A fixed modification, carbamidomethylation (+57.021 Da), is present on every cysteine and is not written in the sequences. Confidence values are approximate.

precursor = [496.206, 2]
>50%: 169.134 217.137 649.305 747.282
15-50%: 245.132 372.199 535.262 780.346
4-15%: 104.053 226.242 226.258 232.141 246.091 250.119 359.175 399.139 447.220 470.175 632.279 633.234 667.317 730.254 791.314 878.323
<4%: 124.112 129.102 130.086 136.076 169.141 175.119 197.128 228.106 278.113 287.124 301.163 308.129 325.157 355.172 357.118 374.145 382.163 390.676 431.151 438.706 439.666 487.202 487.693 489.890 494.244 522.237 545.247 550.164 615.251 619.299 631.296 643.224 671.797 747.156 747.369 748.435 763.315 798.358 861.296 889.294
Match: LMNYAS(+79.97)GR 99%
Modifications: phosphorylation on S6; Monoisotopic mass: 990.3994 Da; Share of listed intensity explained: 75%; Bond coverage: 7 of 7; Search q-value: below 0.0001; Order not shown by the fragments: none
Ion assignments:
mz,ion
649.305,y6-H3PO4
217.137,a2
747.282,y6
245.132,b2
372.199,y4-H3PO4
535.262,y5-H3PO4
780.346,y7-H3PO4
359.175,b3
878.323,y7
633.234,y5
104.053,imm. M
250.119,int. NY-CO
232.141,y2
730.254,y6-NH3
447.220,precursor-H3PO4²⁺
246.091,int. MN
470.175,y4
399.139,y3
439.666,y7²⁺
374.145,y6²⁺
301.163,y3-H3PO4
136.076,imm. Y
390.676,y7-H3PO4²⁺
861.296,y7-NH3
325.157,y6-H3PO4²⁺
175.119,y1
487.693,precursor-NH3²⁺
494.244,a4
278.113,int. NY
431.151,y7-NH3²⁺
522.237,b4
487.202,precursor-H2O²⁺

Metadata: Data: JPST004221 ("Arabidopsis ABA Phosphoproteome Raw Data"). Biological source: Arabidopsis thaliana. Sample conditions: strain: Col-0; genotype: wild type; material: shoot; treatment: abscisic acid (ABA); dose: 50 µM; time: 90 min; extract: phosphopeptide enrichment (HAMMOC). Peptides were generated by digestion with trypsin. Spectra were acquired by HCD fragmentation; the instrument was Q Exactive.